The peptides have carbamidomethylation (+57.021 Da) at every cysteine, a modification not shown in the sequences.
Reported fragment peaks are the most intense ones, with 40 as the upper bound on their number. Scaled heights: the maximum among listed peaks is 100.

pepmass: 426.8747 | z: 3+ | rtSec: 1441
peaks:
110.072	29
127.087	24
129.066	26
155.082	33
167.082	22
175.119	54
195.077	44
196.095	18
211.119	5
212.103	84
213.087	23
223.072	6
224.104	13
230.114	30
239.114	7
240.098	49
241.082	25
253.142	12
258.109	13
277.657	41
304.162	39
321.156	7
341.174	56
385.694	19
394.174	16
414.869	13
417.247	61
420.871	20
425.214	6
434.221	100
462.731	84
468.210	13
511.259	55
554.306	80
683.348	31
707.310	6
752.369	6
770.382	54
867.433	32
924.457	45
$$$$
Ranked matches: {"QQ(deam)PGPSEHIER": 0.80, "Q(deam)QPGPSEHIER": 0.20}
Positional isomers that this scan does not fully resolve.
Protein match: Vasodilator-stimulated phosphoprotein (VASP, P50552)
Species: Homo sapiens
Measured neutral mass: 1277.602 Da
Assignments, assuming the first:
ion	m/z
imm. H	110.072
int. PG-CO	127.087
int. PG	155.082
y(1)	175.119
a(2)	230.114
b(2)-H2O	240.098
b(2)-NH3	241.082
b(2)	258.109
y(4)^2+	277.657
y(2)	304.162
y(9)^3+	341.174
y(6)^2+	385.694
b(4)-H2O	394.174
y(3)	417.247
precursor-H2O^3+	420.871
y(7)-H2O^2+	425.214
y(7)^2+	434.221
y(8)^2+	462.731
int. PGPSE	468.210
y(9)^2+	511.259
y(4)	554.306
y(5)	683.348
y(6)-H2O	752.369
y(6)	770.382
y(7)	867.433
y(8)	924.457

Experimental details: The specimen is from Homo sapiens. Enzymatic digestion was performed using trypsin. Fragmentation type: HCD.